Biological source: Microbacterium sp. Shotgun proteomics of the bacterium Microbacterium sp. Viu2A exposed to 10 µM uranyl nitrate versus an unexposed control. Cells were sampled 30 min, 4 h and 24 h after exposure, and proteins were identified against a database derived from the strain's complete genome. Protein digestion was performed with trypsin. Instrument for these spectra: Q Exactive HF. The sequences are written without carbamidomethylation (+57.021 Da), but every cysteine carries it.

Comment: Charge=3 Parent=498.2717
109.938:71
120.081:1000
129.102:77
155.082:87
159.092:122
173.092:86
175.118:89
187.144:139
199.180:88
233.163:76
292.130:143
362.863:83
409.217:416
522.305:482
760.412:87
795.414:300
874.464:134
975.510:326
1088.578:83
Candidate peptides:
  SGFILTNDADLAKK, probability 0.90
Elemental formula: C66H109N17O22
Precursor mass error: -0.0 ppm
Matched intensity: 48%
Backbone bonds with an ion: 5 of 13
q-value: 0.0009
Peak assignments:
F immonium	120.081
y9	975.510
b3	292.130
y8	874.464
y7	760.412
y10	1088.578
y1-18	129.102